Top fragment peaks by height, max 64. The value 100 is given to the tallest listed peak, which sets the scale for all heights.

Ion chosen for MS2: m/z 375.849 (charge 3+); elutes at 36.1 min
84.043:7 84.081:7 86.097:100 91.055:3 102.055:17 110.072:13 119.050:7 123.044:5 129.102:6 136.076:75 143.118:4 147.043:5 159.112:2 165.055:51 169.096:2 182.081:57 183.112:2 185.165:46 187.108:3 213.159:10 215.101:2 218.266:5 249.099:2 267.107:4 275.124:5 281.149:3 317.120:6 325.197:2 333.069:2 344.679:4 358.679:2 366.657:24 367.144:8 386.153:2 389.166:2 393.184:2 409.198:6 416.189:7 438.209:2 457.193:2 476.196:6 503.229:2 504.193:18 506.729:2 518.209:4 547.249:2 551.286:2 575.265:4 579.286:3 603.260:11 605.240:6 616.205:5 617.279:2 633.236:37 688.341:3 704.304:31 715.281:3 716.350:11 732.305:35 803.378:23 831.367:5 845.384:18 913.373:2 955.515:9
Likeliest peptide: LVDNHHEVY 99%
Modifications: none
Elemental formula: C50H72N14O16
Calculated monoisotopic mass: 1124.5251 Da
Share of listed intensity explained: 54%
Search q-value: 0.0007
Organism: Homo sapiens
Neutral mass: 1124.525 Da
Peak labels: imm. L/I = 86.10; imm. Y = 136.08; y1 = 182.08; a2 = 185.17; int(DNHH) = 504.19; b7 = 845.38; imm. E = 102.06; imm. H = 110.07; b6 = 716.35; b2 = 213.16; imm. E-H2O = 84.04; int(HH) = 275.12; int(NHHE) = 518.21; int(HE) = 267.11; int(VD-CO) = 187.11; b5 = 579.29; y2 = 281.15; int(VD) = 215.10; y7 = 913.37; y4 = 547.25; int(NHH) = 389.17; y8²⁺ = 506.73; int(HE-H2O) = 249.10; b6²⁺ = 358.68; y7²⁺ = 457.19

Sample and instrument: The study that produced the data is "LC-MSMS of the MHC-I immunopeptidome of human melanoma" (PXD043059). This sample is of Homo sapiens origin. Experimental condition: extract: MHC class I immunoprecipitated peptides. No digest: the peptides were measured without adding a protease. Data acquired on orbitrap.